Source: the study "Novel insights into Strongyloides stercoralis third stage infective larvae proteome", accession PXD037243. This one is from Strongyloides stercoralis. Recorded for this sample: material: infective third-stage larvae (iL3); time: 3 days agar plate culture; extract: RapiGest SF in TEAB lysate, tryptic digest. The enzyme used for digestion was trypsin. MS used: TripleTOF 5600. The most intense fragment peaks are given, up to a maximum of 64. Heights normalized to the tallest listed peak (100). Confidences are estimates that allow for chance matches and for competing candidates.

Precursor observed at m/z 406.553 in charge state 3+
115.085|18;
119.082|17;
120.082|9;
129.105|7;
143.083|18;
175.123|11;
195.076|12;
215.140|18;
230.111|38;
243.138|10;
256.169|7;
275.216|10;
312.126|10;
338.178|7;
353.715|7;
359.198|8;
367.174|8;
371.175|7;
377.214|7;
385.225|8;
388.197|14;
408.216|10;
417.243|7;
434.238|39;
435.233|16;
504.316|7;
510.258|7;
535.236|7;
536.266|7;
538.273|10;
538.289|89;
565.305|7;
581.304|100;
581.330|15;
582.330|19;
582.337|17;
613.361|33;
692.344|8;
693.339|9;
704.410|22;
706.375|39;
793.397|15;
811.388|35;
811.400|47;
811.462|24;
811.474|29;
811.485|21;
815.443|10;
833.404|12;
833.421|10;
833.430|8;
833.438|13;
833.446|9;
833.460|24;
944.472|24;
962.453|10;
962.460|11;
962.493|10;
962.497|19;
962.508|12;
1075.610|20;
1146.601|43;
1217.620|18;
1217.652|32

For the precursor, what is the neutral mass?
First m/z − 1.00728, then × 3: 1216.637 Da.

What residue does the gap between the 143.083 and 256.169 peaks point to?
Gap of 113.086 observed, consistent with residue mass 113.084 for leucine or isoleucine (L/I).

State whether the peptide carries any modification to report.
No reportable modification.

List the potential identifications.
AALEEAETQKK (very high)

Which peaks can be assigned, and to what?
[(504.32, "y4"), (704.41, "y6 +AE"), (833.44, "y7 +E"), (962.49, "y8 +E"), (538.29, "y9^2 +L"), (1146.60, "y10 +A"), (143.08, "b2 +AA"), (256.17, "b3 +L"), (536.27, "b10^2"), (815.44, "y7-18"), (408.22, "y7-18^2"), (944.47, "y8-18"), (565.31, "y10-17^2"), (115.09, "a2"), (1217.65, "prec")]

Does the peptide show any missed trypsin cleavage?
1 altogether: after K10.

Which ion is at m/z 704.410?
m/z 704.410 is due to y6, that is, the last 6 residues (AETQKK), charge 1+.

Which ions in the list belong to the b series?
b2, b3 and b10.

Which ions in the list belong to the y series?
y4, y6, y7, y8, y9 and y10.